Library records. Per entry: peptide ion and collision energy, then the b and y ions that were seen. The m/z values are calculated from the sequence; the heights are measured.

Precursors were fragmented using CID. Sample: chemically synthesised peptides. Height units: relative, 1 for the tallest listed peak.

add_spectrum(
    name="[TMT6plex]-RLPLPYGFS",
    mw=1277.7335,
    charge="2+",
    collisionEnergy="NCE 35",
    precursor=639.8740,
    mass=[253.118,355.250,386.271,403.776,473.203,485.308,499.355,513.819,570.256,587.353,596.408,709.492,780.393,893.477,969.608,1026.630],
    I=[0.02,0.05,0.08,0.10,0.04,0.11,0.09,0.52,0.19,1.00,0.43,0.26,0.04,0.02,0.05,0.11],
    label=["y2","b4²⁺","b1","b5²⁺","y4","b6²⁺","b2","b7²⁺","y5","b8²⁺","b3","b4","y7","y8","b6","b7"]
)

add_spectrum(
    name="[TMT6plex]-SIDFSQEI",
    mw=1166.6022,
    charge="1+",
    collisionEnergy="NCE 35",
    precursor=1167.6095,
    mass=[430.286,545.313,692.382,779.414,907.472,1036.515],
    I=[0.09,0.68,0.26,0.21,0.43,1.00],
    label=["b2","b3","b4","b5","b6","b7"]
)

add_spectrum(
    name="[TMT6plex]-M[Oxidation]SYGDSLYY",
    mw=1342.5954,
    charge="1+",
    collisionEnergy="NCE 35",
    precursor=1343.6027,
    mass=[464.238,545.261,627.301,684.322,717.309,799.349,880.372,886.381,967.404,999.465,1162.529],
    I=[0.02,0.01,0.07,0.03,0.02,0.82,0.01,0.21,0.02,0.62,1.00],
    label=["b2","y4","b3","b4","y6","b5","y7","b6","y8","b7","b8"]
)

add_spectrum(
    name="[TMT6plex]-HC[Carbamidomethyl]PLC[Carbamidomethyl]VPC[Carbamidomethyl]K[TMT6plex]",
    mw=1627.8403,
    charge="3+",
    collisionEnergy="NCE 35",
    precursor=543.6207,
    mass=[312.660,317.183,367.229,369.202,376.276,446.733,449.217,498.751,527.260,536.306,551.801,627.293,631.816,633.359,732.428,737.397,892.458,897.427,996.496],
    I=[0.01,0.50,0.08,0.19,0.05,0.01,0.63,0.82,0.03,0.05,0.01,0.01,0.01,1.00,0.06,0.05,0.02,0.04,0.15],
    label=["b3²⁺","y3²⁺","b1","b4²⁺","y1","y5²⁺","b5²⁺","b6²⁺","b2","y2","y7²⁺","b8²⁺","y8²⁺","y3","y4","b4","y5","b5","b6"]
)

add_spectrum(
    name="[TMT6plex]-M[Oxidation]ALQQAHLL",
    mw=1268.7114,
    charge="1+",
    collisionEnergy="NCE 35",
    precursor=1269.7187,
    mass=[561.327,689.385,709.399,817.444,822.483,888.481,893.520,1025.540,1138.624],
    I=[0.03,0.07,0.03,0.17,0.03,0.33,0.05,0.58,1.00],
    label=["b3","b4","y6","b5","y7","b6","y8","b7","b8"]
)

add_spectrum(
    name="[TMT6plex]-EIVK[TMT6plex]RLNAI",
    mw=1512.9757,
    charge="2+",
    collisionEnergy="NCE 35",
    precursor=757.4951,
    mass=[359.213,464.815,472.297,521.850,542.866,571.365,578.392,586.367,599.408,656.429,691.948,928.623,943.625,1042.693,1084.724,1155.777,1197.808],
    I=[0.25,0.03,0.16,0.37,0.35,0.08,0.85,0.15,0.19,1.00,0.98,0.09,0.14,0.22,0.01,0.25,0.01],
    label=["b1","b4²⁺","b2","y7²⁺","b5²⁺","b3","y8²⁺","y5","b6²⁺","b7²⁺","b8²⁺","b4","y6","y7","b5","y8","b6"]
)

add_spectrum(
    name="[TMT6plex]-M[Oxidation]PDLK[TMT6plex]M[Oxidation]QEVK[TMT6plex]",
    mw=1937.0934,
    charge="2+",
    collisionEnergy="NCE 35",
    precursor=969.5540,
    mass=[376.276,377.206,475.344,589.285,604.387,667.864,675.415,702.369,732.445,781.920,879.481,1059.627,1206.663,1236.739,1334.721,1349.823,1463.764,1464.850,1561.902,1562.832],
    I=[0.30,0.29,0.30,0.48,0.12,0.06,0.80,0.04,0.20,0.82,0.13,0.07,0.05,0.12,0.08,1.00,0.15,0.07,0.52,0.28],
    label=["y1","b1","y2","b3","y3","b7²⁺","y7²⁺","b4","y4","b9²⁺","y5","b5","b6","y6","b7","y7","b8","y8","y9","b9"]
)

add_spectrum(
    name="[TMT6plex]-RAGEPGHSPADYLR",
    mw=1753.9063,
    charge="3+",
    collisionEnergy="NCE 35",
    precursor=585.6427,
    mass=[175.119,257.669,283.650,322.190,367.695,370.716,386.271,399.227,411.211,451.266,457.308,467.756,479.741,508.251,511.272,514.330,556.778,559.799,566.293,595.317,621.299,637.330,643.372,649.810,652.831,685.328,734.383,740.425,790.905,797.447,821.415,934.506,958.474,1015.496,1021.538,1112.548],
    I=[0.04,0.03,0.02,0.28,0.03,0.03,0.04,0.06,0.02,0.52,0.06,0.33,0.11,0.05,0.40,0.06,0.15,0.11,0.11,0.02,0.03,0.07,0.36,0.05,1.00,0.03,0.74,0.01,0.17,0.09,0.26,0.02,0.03,0.02,0.02,0.09],
    label=["y1","b3²⁺","y4²⁺","b4²⁺","y6²⁺","b5²⁺","b1","b6²⁺","y7²⁺","y3","b2","b7²⁺","y8²⁺","y9²⁺","b8²⁺","b3","y10²⁺","b9²⁺","y4","b10²⁺","y11²⁺","y5","b4","y12²⁺","b11²⁺","y13²⁺","y6","b5","b13²⁺","b6","y7","b7","y8","y9","b8","y10"]
)

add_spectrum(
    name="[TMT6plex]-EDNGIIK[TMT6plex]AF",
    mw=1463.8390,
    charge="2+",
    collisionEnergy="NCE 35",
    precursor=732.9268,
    mass=[359.213,474.240,496.311,588.283,594.381,614.869,645.304,650.387,707.465,758.388,820.549,871.472,877.571,991.614,1106.641],
    I=[0.15,0.96,0.02,0.11,0.27,1.00,0.13,0.63,0.25,0.23,0.04,0.22,0.15,0.89,0.19],
    label=["b1","b2","y7²⁺","b3","y3","b7²⁺","b4","b8²⁺","y4","b5","y5","b6","y6","y7","y8"]
)

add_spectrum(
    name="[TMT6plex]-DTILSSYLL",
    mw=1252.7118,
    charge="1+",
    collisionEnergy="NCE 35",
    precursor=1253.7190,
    mass=[446.245,559.329,672.413,759.445,846.477,1009.540,1122.624],
    I=[0.08,0.19,0.31,0.25,0.26,0.58,1.00],
    label=["b2","b3","b4","b5","b6","b7","b8"]
)

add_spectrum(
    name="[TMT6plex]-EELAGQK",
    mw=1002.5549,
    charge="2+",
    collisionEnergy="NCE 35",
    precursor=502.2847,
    mass=[147.113,258.661,275.171,323.182,332.193,359.213,403.230,488.255,516.314,601.339,645.357,672.377,729.398,857.457],
    I=[0.07,0.03,0.03,0.03,0.17,0.13,0.11,0.50,0.15,0.52,0.15,1.00,0.63,0.85],
    label=["y1","y5²⁺","y2","y6²⁺","y3","b1","y4","b2","y5","b3","y6","b4","b5","b6"]
)

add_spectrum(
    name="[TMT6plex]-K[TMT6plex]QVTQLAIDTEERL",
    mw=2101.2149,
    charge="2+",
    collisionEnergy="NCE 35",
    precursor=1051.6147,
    mass=[417.246,438.227,473.746,530.288,546.288,587.428,614.395,647.336,670.937,694.375,715.487,728.450,758.404,762.363,778.974,814.555,843.496,875.447,908.017,915.603,946.484,986.067,1043.661,1059.568,1156.745,1187.627,1227.782,1288.674,1340.867,1387.743,1455.894,1515.801,1556.941,1685.984,1815.026],
    I=[0.22,0.01,0.02,0.03,0.02,0.26,0.16,0.76,0.05,0.02,0.17,0.27,0.06,0.14,0.03,0.18,0.05,0.12,0.17,0.17,0.18,0.91,0.06,0.13,0.24,0.03,0.26,0.18,0.18,0.11,1.00,0.19,0.02,0.14,0.10],
    label=["y3","y7²⁺","y8²⁺","y9²⁺","y4","b1","b7²⁺","y5","b8²⁺","y12²⁺","b2","b9²⁺","y13²⁺","y6","b10²⁺","b3","b11²⁺","y7","b12²⁺","b4","y8","b13²⁺","b5","y9","b6","y10","b7","y11","b8","y12","b9","y13","b10","b11","b12"]
)

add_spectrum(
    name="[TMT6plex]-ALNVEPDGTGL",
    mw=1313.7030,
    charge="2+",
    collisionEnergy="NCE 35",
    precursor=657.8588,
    mass=[290.171,301.207,347.193,414.291,528.334,559.272,627.403,688.315,756.445,787.383,901.426,968.525,1025.547,1126.594,1183.616],
    I=[0.02,0.01,0.02,0.06,0.04,0.76,0.19,0.11,1.00,0.02,0.02,0.06,0.04,0.03,0.01],
    label=["y3","b1","y4","b2","b3","y6","b4","y7","b5","y8","y9","b7","b8","b9","b10"]
)